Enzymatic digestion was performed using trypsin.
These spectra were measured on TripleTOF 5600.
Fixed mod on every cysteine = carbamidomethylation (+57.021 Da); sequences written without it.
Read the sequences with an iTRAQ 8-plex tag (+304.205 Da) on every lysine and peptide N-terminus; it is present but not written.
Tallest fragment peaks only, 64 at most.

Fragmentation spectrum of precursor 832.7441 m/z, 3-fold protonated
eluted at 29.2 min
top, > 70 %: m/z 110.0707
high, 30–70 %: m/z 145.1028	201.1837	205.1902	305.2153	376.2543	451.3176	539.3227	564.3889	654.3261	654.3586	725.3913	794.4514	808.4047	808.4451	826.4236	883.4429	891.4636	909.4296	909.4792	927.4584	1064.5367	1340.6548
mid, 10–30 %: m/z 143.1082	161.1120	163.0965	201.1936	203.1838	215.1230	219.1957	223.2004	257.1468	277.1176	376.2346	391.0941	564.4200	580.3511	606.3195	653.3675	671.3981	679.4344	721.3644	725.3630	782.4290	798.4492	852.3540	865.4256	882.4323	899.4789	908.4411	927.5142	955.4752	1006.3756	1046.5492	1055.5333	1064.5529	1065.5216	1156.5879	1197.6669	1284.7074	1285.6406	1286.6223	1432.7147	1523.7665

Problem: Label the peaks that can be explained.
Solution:
ion	m/z
imm. H	110.07
tag ion	305.22
b(1)	376.25
CDD internal	391.09
y(1)	451.32
b(2)	539.32
y(3)	679.43
b(10)++	721.36
b(4)	725.36
y(4)	794.45
b(5)-H2O	808.40
b(5)	826.42
a(6)	899.48
b(6)-H2O	909.48
b(6)	927.46
y(6)	1055.53
b(7)	1064.54
y(7)	1156.59
y(8)	1285.64
b(9)	1340.65
y(9)	1432.71

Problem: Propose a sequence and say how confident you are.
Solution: AYDATTHFETTCDDIK
Confidence: 99%

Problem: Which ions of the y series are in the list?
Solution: y1, y3, y4, y6, y7, y8 and y9.